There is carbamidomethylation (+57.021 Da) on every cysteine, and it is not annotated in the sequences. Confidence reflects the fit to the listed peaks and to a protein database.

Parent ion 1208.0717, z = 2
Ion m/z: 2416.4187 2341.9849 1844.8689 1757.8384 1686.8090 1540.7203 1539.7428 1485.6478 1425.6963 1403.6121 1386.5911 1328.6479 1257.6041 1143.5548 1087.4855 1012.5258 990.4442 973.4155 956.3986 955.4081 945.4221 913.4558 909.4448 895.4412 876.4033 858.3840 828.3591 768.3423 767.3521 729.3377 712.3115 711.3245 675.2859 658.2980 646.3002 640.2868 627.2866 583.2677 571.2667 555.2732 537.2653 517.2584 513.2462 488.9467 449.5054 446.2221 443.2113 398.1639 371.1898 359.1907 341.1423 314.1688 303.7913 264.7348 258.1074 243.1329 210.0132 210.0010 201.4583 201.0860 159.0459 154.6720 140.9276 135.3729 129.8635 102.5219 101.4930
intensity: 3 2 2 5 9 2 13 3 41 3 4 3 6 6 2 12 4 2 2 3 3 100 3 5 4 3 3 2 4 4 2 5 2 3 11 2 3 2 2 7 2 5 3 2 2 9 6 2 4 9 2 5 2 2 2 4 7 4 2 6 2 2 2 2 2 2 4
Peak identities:
- 359.1907: y3
- 446.2221: y4
- 517.2584: y5
- 646.3002: y6
- 913.4558: y9
- 1012.5258: y10
- 1143.5548: y11
- 1257.6041: y12
- 1328.6479: y13
- 1425.6963: y14
- 1539.7428: y15
- 1686.8090: y16
- 1757.8384: y17
- 1844.8689: y18
- 201.0860: b2
- 314.1688: b3
- 443.2113: b4
- 571.2667: b5
- 658.2980: b6
- 729.3377: b7
- 876.4033: b8
- 990.4442: b9
- 1403.6121: b13
- 895.4412: y9-H2O
- 640.2868: b6-H2O
- 711.3245: b7-H2O
- 712.3115: b7-NH3
- 858.3840: b8-H2O
- 973.4155: b9-NH3
- 1386.5911: b13-NH3
- 1485.6478: b14-NH3
- 243.1329: int. EI
- 258.1074: int. EQ
- 371.1898: int. IEQ
- 513.2462: int. PANMV
- 555.2732: int. PGIEAS
Candidates, best first:
* AEIEQSAFNPANMVPGIEASPDK - very strong, 99%
Modified residues: none; Formula: C104H163N27O37S; Monoisotopic mass: 2414.1424 Da; Intensity explained: 80%; Bonds covered: 17 of 22; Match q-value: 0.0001; Residues whose order the peaks leave open: A1-E2, P15-I17, P21-K23

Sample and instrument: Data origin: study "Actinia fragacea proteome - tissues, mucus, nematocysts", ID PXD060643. The sample was obtained from Actinia fragacea. Conditions of this sample: extract: SDT buffer protein extract, trypsin digest. The peptides come from proteins digested with trypsin. Tandem mass spectra were obtained on Q Exactive HF by means of HCD fragmentation.